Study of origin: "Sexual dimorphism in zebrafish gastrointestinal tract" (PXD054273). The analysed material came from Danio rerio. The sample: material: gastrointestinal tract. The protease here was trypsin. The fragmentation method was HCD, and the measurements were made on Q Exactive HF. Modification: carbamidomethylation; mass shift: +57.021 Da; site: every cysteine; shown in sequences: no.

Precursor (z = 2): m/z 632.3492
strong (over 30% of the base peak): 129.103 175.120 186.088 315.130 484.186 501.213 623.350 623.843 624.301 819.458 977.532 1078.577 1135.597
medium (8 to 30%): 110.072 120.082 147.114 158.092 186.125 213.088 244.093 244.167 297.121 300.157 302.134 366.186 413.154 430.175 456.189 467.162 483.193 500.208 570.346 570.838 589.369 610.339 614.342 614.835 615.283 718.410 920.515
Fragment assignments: y1 +R (175.120), y5 (589.369), y6 +E (718.410), y7 +T (819.458), y8 +T (920.515), y9 +G (977.532), y10 +T (1078.577), y11 +G (1135.597), b2 +KG (186.125), y1-NH3 (158.092), precursor-H2O 2+ (623.350), precursor-NH3 2+ (623.843)
Peptide candidates:
1. KGTGTTESTLIR (99%)
Modified residues: none | Elemental formula: C52H94N16O20 | Calculated monoisotopic mass: 1262.6830 Da | Precursor error: +0.6 ppm | Protein match: Annexin (anxa3b, A8E5E5) | Position in protein: 279-290 | Species: Danio rerio | Cleavage: one end was not made by the enzyme | Order not fixed by the main ion series: S8-I11